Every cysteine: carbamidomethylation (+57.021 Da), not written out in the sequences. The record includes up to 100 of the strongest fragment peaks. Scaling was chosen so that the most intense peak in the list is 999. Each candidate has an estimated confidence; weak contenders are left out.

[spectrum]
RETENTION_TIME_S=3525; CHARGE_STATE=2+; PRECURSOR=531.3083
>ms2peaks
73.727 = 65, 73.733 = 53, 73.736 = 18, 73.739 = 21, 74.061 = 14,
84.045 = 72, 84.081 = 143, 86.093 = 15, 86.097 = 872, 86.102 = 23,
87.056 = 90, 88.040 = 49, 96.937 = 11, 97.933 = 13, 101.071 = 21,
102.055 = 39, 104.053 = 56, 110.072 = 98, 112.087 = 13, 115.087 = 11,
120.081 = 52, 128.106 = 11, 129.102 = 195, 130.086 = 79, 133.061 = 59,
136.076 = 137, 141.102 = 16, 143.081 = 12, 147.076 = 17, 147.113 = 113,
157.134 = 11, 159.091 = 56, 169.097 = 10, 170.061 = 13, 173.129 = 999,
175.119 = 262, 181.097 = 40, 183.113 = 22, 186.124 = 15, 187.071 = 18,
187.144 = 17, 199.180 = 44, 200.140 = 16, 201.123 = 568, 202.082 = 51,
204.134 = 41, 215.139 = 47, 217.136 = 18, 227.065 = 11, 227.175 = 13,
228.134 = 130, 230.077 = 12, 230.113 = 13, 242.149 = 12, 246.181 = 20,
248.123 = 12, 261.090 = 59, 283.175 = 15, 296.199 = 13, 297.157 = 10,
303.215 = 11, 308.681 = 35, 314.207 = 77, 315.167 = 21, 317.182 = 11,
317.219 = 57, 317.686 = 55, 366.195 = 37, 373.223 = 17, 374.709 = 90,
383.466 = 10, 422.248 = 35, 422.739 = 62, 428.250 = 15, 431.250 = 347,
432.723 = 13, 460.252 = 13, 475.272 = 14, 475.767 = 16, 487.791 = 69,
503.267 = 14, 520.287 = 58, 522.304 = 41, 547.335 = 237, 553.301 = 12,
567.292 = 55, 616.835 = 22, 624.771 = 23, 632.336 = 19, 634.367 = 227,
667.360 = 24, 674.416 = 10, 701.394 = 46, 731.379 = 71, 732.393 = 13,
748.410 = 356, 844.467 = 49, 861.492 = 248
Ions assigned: {"175.119": "y1 +R", "303.215": "y2 +K", "547.335": "y4 +PF", "634.367": "y5 +S", "317.686": "y5++", "748.410": "y6 +N", "374.709": "y6++", "861.492": "y7 +L", "431.250": "y7++", "487.791": "y8++ +L", "201.123": "b2 +SL", "314.207": "b3 +L", "428.250": "b4 +N", "308.681": "y5-H2O++", "731.379": "y6-NH3", "366.195": "y6-NH3++", "844.467": "y7-NH3", "422.248": "y7-H2O++", "422.739": "y7-NH3++", "183.113": "b2-H2O", "296.199": "b3-H2O", "173.129": "a2", "522.304": "parent-H2O++", "199.180": "internal-LL-CO", "200.140": "internal-LN-CO", "202.082": "internal-NS", "227.175": "internal-LL", "228.134": "internal-LN", "297.157": "internal-LNS-H2O", "315.167": "internal-LNS", "373.223": "internal-PFK", "460.252": "internal-SPFK", "84.081": "imm. K-NH3", "86.097": "imm. L/I", "87.056": "imm. N", "112.087": "imm. R-NH3", "120.081": "imm. F"}
Top candidate: SLLNSPFKR
Assignment confidence: 0.99
Alternative assignments: nothing close
Chemical formula: C48H80N14O13
Theoretical neutral mass: 1060.6029 Da
Precursor mass error: -0.8 ppm
Matched intensity: 72%
Bond coverage: 7 of 8
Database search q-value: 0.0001
Precursor neutral mass: 1060.602 Da

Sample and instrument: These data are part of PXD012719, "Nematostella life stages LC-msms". Sample organism: Nematostella vectensis. Protein cleavage by trypsin. Peptides were fragmented with HCD and the spectra were recorded on Q Exactive.